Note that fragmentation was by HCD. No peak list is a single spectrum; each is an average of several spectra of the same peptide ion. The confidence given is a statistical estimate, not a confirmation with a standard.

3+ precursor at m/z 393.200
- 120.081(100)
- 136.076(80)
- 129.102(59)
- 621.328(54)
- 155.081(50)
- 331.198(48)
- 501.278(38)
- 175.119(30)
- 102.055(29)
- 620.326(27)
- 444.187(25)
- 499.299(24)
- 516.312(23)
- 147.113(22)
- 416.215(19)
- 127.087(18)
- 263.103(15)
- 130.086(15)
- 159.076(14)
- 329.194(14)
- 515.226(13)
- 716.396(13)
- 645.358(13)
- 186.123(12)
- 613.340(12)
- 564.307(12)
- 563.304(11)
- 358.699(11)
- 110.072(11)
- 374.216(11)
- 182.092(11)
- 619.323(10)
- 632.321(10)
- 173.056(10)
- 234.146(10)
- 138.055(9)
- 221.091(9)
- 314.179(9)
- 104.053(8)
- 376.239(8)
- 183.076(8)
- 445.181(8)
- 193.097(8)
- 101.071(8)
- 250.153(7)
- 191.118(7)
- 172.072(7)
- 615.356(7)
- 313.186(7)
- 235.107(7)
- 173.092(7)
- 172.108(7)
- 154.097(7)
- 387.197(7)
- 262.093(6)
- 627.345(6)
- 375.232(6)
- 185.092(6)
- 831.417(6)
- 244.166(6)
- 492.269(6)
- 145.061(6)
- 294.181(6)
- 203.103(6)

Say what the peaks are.
147.113 y1 | 234.146 y2 | 331.198 y3 | 516.312 y5 | 645.358 y6 | 716.396 y7 | 358.699 y7(2+) | 831.417 y8 | 416.215 y8(2+) | 129.102 y1-H2O | 130.086 y1-NH3 | 313.186 y3-H2O | 250.153 y5-NH3(2+) | 627.345 y6-H2O | 182.092 b2-H2O | 183.076 b2-NH3 | 444.187 b4-H2O | 515.226 b5-H2O | 101.071 a1 | 172.108 a2 | 387.197 parent-H2O(3+) | 102.055 imm. E | 120.081 imm. F

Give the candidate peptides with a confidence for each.
QAFDAEGKPSK [almost certain]